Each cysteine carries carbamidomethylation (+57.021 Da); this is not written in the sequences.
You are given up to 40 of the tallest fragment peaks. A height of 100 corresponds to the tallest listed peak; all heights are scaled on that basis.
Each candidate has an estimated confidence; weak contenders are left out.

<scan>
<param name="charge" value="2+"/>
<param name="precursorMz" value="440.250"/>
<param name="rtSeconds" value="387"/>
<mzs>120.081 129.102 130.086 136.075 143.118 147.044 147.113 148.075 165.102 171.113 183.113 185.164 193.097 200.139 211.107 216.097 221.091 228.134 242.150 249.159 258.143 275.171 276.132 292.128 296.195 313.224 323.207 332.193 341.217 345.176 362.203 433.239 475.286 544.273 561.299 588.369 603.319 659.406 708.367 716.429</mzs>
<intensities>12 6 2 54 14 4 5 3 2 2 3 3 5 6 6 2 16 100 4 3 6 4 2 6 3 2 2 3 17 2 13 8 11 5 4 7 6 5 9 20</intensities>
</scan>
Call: YGAILSQK (confident, 99%)
Elemental formula: C40H66N10O12 | Theoretical neutral mass: 878.4862 Da | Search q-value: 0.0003 | Precursor neutral mass: 878.485 Da | Order taken from the database: none
Matched peaks:
immonium Y 136.075
y7 716.429
b2 221.091
y3 362.203
y4 475.286
y5 588.369
b3 292.128
y2-NH3 258.143
y1-H2O 129.102
y6 659.406
a2 193.097
y1 147.113
y2 275.171
internal GAI 242.150
y3-NH3 345.176
internal SQ 216.097
y1-NH3 130.086

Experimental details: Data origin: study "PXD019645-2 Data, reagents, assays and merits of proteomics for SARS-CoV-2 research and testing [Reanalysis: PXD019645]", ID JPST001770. The digestion used trypsin. The mass spectrometer used for acquisition was Orbitrap Fusion Lumos.